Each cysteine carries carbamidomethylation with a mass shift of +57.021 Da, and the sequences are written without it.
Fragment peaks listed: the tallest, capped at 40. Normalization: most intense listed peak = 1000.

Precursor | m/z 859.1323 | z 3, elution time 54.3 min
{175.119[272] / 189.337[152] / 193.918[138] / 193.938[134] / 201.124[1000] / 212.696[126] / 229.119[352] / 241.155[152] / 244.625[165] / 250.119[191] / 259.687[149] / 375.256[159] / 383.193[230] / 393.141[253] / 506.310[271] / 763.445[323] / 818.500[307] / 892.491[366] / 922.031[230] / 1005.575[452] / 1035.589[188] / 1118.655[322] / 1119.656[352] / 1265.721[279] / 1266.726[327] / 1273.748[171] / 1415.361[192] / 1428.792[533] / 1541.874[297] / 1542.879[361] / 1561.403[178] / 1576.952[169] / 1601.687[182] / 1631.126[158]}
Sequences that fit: {"DINYDLATKLYFLLEKEIAFR": "almost certain"}
Modified residues: none
Calculated mass: 2574.3734 Da
Mass error: +0.7 ppm
Explained intensity: 65%
Protein: Uncharacterized protein (Fjoh_2066, A5FI72)
Protein positions: 30-50
Neutral mass: 2574.375 Da
Order not shown by the fragments: D1-I2, N3-Y4, D5-K9, K16-E17, I18-F20
Peak assignments: 175.119: y1, 506.310: y4, 763.445: y6, 892.491: y7, 1005.575: y8, 1118.655: y9, 1265.721: y10, 1428.792: y11, 1541.874: y12, 1035.589: y17^2, 229.119: b2, 201.124: a2, 393.141: internal NYD, 1119.656: y9 iso1, 1266.726: y10 iso1, 1542.879: y12 iso1

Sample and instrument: The sample is from Flavobacterium johnsoniae UW101. Sample conditions: strain: UW101; extract: SDS-PAGE gel bands, trypsin digest. Cleavage enzyme: trypsin. The instrument used was Orbitrap Fusion Lumos.